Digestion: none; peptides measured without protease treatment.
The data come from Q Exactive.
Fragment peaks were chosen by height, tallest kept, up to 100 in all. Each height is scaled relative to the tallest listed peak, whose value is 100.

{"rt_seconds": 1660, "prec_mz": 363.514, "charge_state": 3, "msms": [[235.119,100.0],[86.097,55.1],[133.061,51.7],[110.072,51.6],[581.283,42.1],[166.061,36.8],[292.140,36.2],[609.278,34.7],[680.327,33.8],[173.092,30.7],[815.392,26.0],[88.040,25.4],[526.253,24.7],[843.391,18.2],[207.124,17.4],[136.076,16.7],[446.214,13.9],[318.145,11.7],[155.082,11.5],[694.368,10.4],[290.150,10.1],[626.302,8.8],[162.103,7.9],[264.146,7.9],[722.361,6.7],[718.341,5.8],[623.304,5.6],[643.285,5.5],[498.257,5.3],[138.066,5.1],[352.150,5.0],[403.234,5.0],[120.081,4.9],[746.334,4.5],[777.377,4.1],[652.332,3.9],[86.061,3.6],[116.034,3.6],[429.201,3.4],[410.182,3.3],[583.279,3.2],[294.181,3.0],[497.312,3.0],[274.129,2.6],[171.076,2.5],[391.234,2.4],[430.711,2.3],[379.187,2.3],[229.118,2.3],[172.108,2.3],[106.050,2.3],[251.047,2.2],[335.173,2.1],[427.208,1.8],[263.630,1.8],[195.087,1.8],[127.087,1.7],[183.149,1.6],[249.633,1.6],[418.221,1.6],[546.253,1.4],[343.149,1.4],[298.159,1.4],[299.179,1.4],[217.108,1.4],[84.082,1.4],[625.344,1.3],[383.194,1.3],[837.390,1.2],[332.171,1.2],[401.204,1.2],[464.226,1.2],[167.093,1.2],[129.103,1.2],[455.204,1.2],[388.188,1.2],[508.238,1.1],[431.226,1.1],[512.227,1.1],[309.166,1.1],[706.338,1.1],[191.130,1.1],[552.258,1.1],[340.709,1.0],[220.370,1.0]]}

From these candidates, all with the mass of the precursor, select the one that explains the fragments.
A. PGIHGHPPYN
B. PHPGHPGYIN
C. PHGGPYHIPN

Answer: B

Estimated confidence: very high, 99%
Peak identities:
* 235.119 = b2
* 86.097 = Imm-L/I
* 133.061 = y1
* 110.072 = Imm-H
* 292.140 = HPG internal
* 609.278 = PGHPGY internal
* 680.327 = b7
* 815.392 = a8
* 526.253 = b5
* 843.391 = b8
* 207.124 = a2
* 136.076 = Imm-Y
* 446.214 = PGHPG internal
* 318.145 = PGY internal
* 155.082 = PG internal
* 623.304 = b6
* 498.257 = a5
* 652.332 = a7
* 116.034 = y1-NH3
* 429.201 = HPGH internal
* 379.187 = y7++
* 229.118 = y2-NH3
* 263.630 = b5++
* 195.087 = GH internal
* 127.087 = PG-CO internal
* 546.253 = y5-NH3
* 217.108 = b2-H2O
* 837.390 = y8-NH3
* 332.171 = b3
* 167.093 = GH-CO internal
* 455.204 = HPGY internal
* 508.238 = b5-H2O